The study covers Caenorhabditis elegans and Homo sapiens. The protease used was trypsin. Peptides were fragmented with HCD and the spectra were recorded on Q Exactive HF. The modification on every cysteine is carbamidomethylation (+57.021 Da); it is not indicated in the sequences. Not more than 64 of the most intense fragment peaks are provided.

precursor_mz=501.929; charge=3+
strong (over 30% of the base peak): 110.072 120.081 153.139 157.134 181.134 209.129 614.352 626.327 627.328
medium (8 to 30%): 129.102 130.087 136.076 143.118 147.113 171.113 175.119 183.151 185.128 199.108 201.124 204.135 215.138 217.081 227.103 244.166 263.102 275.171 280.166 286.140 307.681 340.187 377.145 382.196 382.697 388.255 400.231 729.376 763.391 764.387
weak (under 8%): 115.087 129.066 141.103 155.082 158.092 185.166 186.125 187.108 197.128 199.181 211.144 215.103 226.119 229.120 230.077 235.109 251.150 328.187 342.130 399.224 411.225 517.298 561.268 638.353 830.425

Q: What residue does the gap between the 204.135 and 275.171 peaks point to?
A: The gap comes to 71.036. The residue that fits is alanine (A), residue mass 71.037.

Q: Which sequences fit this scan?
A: AIFDNITDPELAGK
Certainty: confident

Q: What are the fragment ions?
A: imm F at 120.081, a2 at 157.134, y6 at 614.352, y1-H2O at 129.102, y1 at 147.113, b2 at 185.128, y3 at 275.171, y6^2 at 307.681, y4 at 388.255, y2 at 204.135, int. FDN at 377.145, y1-NH3 at 130.087, int. PEL at 340.187, y7 at 729.376, y2-NH3 at 187.108, b5 at 561.268, y8 at 830.425, int. DPE at 342.130, int. PELA at 411.225, y5 at 517.298, y2-H2O at 186.125

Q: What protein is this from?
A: Probable arginine kinase F46H5.3 (F46H5.3, Q10454, Caenorhabditis elegans), residues 194 to 207.

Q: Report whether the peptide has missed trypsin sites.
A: Zero missed sites.

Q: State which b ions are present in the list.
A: b2 and b5.

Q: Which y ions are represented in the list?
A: y1, y2, y3, y4, y5, y6, y7 and y8.